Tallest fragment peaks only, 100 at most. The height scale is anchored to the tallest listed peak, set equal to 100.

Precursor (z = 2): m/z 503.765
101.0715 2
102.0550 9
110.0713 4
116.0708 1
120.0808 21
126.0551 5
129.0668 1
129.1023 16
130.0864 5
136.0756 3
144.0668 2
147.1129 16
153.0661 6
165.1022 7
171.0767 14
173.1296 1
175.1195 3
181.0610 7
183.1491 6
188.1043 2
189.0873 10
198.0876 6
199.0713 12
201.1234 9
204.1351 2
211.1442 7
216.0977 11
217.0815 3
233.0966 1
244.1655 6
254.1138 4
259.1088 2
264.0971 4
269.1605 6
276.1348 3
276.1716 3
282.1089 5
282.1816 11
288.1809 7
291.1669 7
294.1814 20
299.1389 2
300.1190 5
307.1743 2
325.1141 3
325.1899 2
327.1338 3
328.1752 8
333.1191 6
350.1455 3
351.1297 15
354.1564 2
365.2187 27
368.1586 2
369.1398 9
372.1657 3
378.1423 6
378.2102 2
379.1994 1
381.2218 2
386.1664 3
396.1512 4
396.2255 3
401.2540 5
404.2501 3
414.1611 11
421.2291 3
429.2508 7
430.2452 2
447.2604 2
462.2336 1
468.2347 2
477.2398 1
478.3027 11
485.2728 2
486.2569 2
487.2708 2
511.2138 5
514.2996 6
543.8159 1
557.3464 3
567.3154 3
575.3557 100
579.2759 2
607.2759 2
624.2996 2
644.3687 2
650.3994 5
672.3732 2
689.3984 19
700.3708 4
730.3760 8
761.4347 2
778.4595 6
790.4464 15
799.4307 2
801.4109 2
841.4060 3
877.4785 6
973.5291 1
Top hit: ESTNPLAFK (near certain)
Chemical formula: C45H71N11O15 | Protein's organism: Cellulophaga lytica | Precursor neutral mass: 1005.515 Da
Ion assignments: a1 = 102.0550, F immonium = 120.0808, y1-H2O = 129.1023, y1-NH3 = 130.0864, y1 = 147.1129, internal PL-CO = 183.1491, internal TN-CO = 188.1043, a2 = 189.0873, internal TN-H2O = 198.0876, b2-H2O = 199.0713, internal PL = 211.1442, internal TN = 216.0977, b2 = 217.0815, y2-H2O = 276.1716, internal PLA = 282.1816, y5++ = 288.1809, y2 = 294.1814, b3-H2O = 300.1190, internal NPL = 325.1899, y3 = 365.2187, internal NPLA = 396.2255, b4-H2O = 414.1611, internal PLAF = 429.2508, y4 = 478.3027, b5-H2O = 511.2138, y5 = 575.3557, b6-H2O = 624.2996, y6-NH3 = 672.3732, y6 = 689.3984, y7 = 790.4464, y8 = 877.4785

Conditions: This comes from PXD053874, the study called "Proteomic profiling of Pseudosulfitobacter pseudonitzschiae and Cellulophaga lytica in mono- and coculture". Species listed for the study: Cellulophaga lytica and Pseudosulfitobacter pseudonitzschiae. Recorded for this sample: material: cells from agar colonies; medium: RMAR agar (1.2% agar). The peptides result from digestion with trypsin. MS/MS on Orbitrap Exploris 480, fragmentation by HCD.